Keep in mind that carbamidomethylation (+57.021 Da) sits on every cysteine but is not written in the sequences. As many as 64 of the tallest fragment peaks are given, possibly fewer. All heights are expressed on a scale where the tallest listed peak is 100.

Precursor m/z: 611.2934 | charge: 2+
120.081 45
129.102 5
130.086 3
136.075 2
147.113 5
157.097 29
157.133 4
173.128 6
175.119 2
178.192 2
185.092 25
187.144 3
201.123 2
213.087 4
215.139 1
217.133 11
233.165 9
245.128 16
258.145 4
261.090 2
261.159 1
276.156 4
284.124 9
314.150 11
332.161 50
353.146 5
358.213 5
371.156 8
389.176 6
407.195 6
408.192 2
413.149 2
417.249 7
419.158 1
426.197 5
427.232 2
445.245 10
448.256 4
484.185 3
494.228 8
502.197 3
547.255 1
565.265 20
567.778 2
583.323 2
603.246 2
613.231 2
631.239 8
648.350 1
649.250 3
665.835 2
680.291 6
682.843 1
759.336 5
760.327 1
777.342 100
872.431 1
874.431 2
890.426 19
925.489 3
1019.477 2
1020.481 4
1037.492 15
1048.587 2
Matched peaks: y7 777.342 | b3 332.161 | F immonium 120.081 | a2 157.097 | b2 185.092 | y5 565.265 | y8 890.426 | int. PF 245.128 | y9 1037.492 | b3-H2O 314.150 | int. PF-CO 217.133 | b4 445.245 | int. FL-CO 233.165 | int. PDA 284.124 | int. PDAS 371.156 | int. PDASME 631.239 | y4 494.228 | a4 417.249 | y7^2 389.176 | y3 407.195 | y6 680.291 | y1-H2O 129.102 | y1 147.113 | y7-H2O 759.336 | int. PFL 358.213 | int. PD 213.087 | y2-H2O 258.145 | y2 276.156 | int. PDASM 502.197 | y1-NH3 130.086 | b4-H2O 427.232 | int. ME 261.090 | y10^2 567.778 | y9-H2O 1019.477 | int. ASME 419.158 | int. FL 261.159 | y5-H2O 547.255
Likeliest peptide: SPFLPDASMEK
Match confidence: near certain, 99%
Could also be: none close
Calculated mass: 1220.5747 Da
Precursor mass error: -2.0 ppm
Matched intensity: 87%
Bonds covered: 10 of 10
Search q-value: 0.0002
Source protein: Interphotoreceptor matrix proteoglycan 2 (IMPG2, Q9BZV3)
Species: Homo sapiens
Cleavage: one end was not made by the enzyme
Residues whose order the peaks leave open: none

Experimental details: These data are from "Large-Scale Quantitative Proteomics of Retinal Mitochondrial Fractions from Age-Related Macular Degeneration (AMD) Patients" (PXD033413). Organism of origin: Homo sapiens. Conditions of this sample: material: retinal pigment epithelium, organelle-enriched fraction; clinical group: early AMD (Minnesota Grading System stage 2). Proteins were proteolysed with trypsin. The instrument was Orbitrap Fusion Lumos.